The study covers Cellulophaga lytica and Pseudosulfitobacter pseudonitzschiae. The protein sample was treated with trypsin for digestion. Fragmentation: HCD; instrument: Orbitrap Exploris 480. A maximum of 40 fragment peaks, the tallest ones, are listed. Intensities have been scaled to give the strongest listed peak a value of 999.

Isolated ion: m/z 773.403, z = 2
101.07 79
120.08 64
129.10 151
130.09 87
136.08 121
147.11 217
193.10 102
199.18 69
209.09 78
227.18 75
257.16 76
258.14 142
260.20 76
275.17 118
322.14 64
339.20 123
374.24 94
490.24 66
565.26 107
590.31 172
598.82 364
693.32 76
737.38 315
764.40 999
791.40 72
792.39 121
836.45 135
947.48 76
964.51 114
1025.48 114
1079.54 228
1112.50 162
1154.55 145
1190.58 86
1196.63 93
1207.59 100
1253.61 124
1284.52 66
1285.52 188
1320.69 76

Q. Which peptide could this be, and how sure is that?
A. {"QPIQDQVFSEVQK": "99%"}

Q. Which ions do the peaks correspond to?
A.
a1	101.07
immonium F	120.08
y1-H2O	129.10
y1-NH3	130.09
y1	147.11
b2-NH3	209.09
y2-H2O	257.16
y2-NH3	258.14
y2	275.17
b3	339.20
y3	374.24
b5-NH3	565.26
y5	590.31
b6-NH3	693.32
y6	737.38
p-H2O^2+	764.40
b7-H2O	791.40
b7-NH3	792.39
y7	836.45
y8-NH3	947.48
y8	964.51
y9	1079.54
b10-H2O	1154.55
y10-NH3	1190.58
y10	1207.59
b11-H2O	1253.61
y11	1320.69